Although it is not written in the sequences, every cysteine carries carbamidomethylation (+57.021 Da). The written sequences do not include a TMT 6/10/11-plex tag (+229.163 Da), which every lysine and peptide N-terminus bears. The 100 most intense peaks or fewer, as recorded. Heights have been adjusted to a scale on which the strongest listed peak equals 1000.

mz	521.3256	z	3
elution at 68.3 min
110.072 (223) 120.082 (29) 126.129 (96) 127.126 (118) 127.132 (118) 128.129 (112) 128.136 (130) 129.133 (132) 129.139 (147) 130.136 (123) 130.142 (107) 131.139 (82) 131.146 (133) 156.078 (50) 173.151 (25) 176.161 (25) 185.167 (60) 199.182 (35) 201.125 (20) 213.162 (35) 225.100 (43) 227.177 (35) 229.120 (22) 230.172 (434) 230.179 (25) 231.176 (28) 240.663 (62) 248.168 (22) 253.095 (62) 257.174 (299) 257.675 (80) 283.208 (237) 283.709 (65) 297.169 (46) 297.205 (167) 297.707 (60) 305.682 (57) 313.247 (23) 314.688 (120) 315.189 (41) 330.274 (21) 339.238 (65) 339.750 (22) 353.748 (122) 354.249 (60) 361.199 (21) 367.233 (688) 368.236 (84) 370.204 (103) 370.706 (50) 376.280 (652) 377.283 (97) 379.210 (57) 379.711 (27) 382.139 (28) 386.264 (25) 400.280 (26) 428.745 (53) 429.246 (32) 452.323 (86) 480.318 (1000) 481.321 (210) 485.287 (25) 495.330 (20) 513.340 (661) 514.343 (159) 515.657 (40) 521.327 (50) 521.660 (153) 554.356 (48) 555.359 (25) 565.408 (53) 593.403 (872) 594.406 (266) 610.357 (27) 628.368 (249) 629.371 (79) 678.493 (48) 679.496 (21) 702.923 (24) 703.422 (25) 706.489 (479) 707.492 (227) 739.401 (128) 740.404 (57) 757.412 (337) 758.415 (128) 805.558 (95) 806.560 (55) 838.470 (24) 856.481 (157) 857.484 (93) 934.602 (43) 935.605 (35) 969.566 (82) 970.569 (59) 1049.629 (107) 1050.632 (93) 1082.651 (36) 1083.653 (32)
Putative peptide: HIILVEDHK (99%)
Calculated monoisotopic mass: 1560.9394 Da | Mass error: +10.0 ppm | Cleavages seen: 8 of 8 | Source protein: peptidylprolyl isomerase (Dhaf_0132, B8FZB8) | Position in protein: 255-263
Identified fragments: 480.318 b2; 593.403 b3; 367.233 b1; 513.340 y2; 376.280 y1; 706.489 b4; 230.172 intact tag; 757.412 y4; 257.174 y2(2+); 594.406 b3 13C; 628.368 y3; 707.492 b4 13C; 110.072 Imm-H; 481.321 b2 13C; 297.205 b3(2+); 514.343 y2 13C; 856.481 y5; 129.139 reporter ion; 131.146 reporter ion; 129.133 reporter ion; 128.136 reporter ion; 739.401 y4-18; 758.415 y4 13C; 130.136 reporter ion; 353.748 b4(2+); 314.688 y3(2+); 127.126 reporter ion; 127.132 reporter ion; 128.129 reporter ion; 130.142 reporter ion; 1049.629 b7; 370.204 y4-18(2+); 377.283 y1 13C; 126.129 reporter ion; 805.558 b5; 857.484 y5 13C; 1050.632 b7 13C; 452.323 a2; 368.236 b1 13C; 969.566 y6; 131.139 reporter ion; 257.675 y2(2+) 13C; 629.371 y3 13C; 339.238 a1; 253.095 internal DH; 240.663 b2(2+); 354.249 b4(2+) 13C; 185.167 internal LV-28; 297.707 b3(2+) 13C; 970.569 y6 13C; 305.682 y3-18(2+); 740.404 y4-18 13C; 379.210 y4(2+); 806.560 b5 13C; 428.745 y5(2+); 565.408 a3; 521.327 precursor(3+); 370.706 y4-18(2+) 13C; 678.493 a4; 225.100 internal DH-28; 934.602 b6; 315.189 y3(2+) 13C; 1082.651 y7; 213.162 internal LV; 227.177 internal II; 199.182 internal II-28; 935.605 b6 13C; 429.246 y5(2+) 13C; 1083.653 y7 13C; 382.139 internal EDH; 231.176 intact tag 13C; 379.711 y4(2+) 13C; 610.357 y3-18; 485.287 y6(2+); 838.470 y5-18; 229.120 internal VE; 679.496 a4 13C; 201.125 internal VE-28; 495.330 y2-18

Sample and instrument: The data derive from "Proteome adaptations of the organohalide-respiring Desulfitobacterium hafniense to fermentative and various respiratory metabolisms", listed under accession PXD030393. Material from Desulfitobacterium hafniense DCB-2 was analysed. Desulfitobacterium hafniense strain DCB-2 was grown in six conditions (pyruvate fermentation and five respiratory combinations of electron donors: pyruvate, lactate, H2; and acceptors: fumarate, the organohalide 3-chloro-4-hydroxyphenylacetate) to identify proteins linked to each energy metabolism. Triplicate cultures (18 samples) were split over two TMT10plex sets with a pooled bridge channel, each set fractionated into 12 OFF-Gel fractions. Conditions of this sample: strain: DCB-2; material: cells; extract: OFF-Gel peptide fraction; fraction: 08. The enzyme used for digestion was trypsin. Acquisition: HCD on Orbitrap Fusion Lumos.